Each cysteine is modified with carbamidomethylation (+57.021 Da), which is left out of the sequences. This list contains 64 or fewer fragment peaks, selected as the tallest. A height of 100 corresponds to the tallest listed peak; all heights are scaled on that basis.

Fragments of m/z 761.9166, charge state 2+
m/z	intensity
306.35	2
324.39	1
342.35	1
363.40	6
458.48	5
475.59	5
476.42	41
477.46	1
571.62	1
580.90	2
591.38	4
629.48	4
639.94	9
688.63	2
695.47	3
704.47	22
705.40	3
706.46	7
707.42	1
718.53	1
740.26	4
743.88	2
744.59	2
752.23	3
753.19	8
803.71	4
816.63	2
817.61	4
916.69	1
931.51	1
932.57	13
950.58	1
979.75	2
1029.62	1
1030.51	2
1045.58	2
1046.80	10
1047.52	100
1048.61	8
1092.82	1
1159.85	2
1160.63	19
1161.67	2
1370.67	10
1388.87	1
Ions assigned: y3 at 363.40, y4-H2O at 458.48, y4 at 476.42, y4 iso1 at 477.46, b9++ at 580.90, y5 at 591.38, b10++ at 629.48, y10++ at 639.94, y11-H2O++ at 695.47, y11++ at 704.47, b5 at 706.46, b5 iso1 at 707.42, parent-H2O++ at 753.19, y7 at 817.61, b7 at 932.57, b8 at 1047.52, b8 iso1 at 1048.61, b9 at 1160.63, b9 iso1 at 1161.67, b11 at 1370.67
Peptide candidates: {"DEWLR[Label:13C(6)]PEDLPIK[Label:13C(6)]": "99%"}
Calculated monoisotopic mass: 1521.8230 Da | Precursor mass error: -2.9 ppm | Protein match: Serine--tRNA ligase, cytoplasmic (Sars1, P26638) | Position in protein: 282-293 | Species: Mus musculus | Precursor neutral mass: 1521.819 Da

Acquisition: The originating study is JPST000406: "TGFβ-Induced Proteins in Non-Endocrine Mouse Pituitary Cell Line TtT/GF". Sample origin: Mus musculus. Sample details: strain: TtT/GF; material: cultured cells; silac mix: vehicle (light) and TGFβ (heavy); fraction: fraction 2. Protease for the digest: trypsin. Run on LTQ Orbitrap. Fragment m/z values are accurate only to about 0.5.